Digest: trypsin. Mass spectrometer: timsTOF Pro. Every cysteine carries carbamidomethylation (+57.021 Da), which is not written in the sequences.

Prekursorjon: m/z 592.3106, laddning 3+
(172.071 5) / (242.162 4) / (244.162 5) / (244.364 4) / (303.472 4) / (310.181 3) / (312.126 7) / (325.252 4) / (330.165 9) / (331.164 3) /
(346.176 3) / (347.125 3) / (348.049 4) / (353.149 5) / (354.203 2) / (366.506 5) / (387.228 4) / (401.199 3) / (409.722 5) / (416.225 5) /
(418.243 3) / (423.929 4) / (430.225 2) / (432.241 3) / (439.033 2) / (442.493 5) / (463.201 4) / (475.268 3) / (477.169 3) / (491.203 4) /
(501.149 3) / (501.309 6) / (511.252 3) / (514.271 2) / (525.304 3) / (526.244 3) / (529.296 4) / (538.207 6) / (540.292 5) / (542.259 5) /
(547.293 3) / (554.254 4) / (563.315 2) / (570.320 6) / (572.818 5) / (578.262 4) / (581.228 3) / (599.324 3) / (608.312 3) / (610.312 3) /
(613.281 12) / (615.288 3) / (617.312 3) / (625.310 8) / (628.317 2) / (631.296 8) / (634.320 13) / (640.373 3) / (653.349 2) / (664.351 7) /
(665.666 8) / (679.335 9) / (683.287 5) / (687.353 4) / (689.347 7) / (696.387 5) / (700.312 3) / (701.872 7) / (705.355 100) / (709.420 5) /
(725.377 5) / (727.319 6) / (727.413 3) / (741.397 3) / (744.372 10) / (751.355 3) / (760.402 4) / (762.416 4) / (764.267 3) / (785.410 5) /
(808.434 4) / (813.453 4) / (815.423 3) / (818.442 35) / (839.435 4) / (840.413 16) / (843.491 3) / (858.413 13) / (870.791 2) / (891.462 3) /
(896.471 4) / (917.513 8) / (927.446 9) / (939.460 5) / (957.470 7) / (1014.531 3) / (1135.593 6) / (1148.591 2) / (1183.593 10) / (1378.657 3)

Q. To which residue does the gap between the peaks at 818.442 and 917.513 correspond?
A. The gap comes to 99.071. The residue that fits is valine (V), residue mass 99.068.

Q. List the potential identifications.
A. DTLATELNVLADFQPK
ID confidence: secure, 99%

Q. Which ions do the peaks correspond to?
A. 244.16: y2; 330.17: b3; 401.20: b4; 409.72: y7 2+; 572.82: y10 2+; 613.28: b6-H2O; 631.30: b6; 634.32: y5; 687.35: y6-H2O; 705.36: y6; 744.37: b7; 818.44: y7; 840.41: b8-H2O; 858.41: b8; 917.51: y8; 939.46: b9-H2O; 957.47: b9; 1014.53: y9-NH3

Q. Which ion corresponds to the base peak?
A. At m/z 705.355: y6, corresponding to the last 6 residues (ADFQPK), charge 1+.

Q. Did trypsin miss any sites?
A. Count: 0.

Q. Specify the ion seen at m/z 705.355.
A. Assignment for m/z 705.355: y6, i.e. the last 6 residues (ADFQPK), charge 1+.

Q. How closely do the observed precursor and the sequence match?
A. The calculated m/z equals 592.3122; accordingly, the error equals -2.8 ppm.